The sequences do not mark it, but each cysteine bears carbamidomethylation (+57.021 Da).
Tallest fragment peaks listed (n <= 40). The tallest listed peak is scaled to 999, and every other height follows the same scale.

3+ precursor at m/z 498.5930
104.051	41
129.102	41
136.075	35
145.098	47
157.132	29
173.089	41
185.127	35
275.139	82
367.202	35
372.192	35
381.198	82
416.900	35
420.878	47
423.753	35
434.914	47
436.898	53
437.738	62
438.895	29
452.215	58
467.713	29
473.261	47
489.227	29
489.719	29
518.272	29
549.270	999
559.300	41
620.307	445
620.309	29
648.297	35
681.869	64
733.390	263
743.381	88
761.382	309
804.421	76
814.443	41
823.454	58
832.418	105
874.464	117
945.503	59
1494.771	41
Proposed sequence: MSKEITALAPSSMK
ID confidence: fairly confident, 90%
PTMs: none | Elemental formula: C63H112N16O21S2 | Calculated mass: 1492.7629 Da | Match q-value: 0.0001 | Neutral mass: 1492.757 Da
Ions assigned: 452.215 [y4] | 549.270 [y5] | 275.139 [y5^2+] | 620.307 [y6] | 733.390 [y7] | 367.202 [y7^2+] | 804.421 [y8] | 681.869 [y13^2+] | 761.382 [b7] | 381.198 [b7^2+] | 874.464 [b8] | 437.738 [b8^2+] | 945.503 [b9] | 473.261 [b9^2+] | 129.102 [y1-H2O] | 743.381 [b7-H2O] | 372.192 [b7-H2O^2+] | 157.132 [int. AL-CO] | 185.127 [int. AL] | 104.051 [imm. M]

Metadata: The sample under study is from Actinidia chinensis. EVs pelleted by ultracentrifugation (100000 g) from germination medium, lysed in RIPA, S-trap trypsin digestion, RP-HPLC (C18 microflow) on TripleTOF 6600+, data-dependent acquisition (Top 30). Conditions of this sample: material: extracellular vesicles from pollen; treatment: germinated pollen; medium: germination medium (10% sucrose, boric acid, calcium nitrate). Cleavage enzyme: trypsin. Acquired on TripleTOF 6600.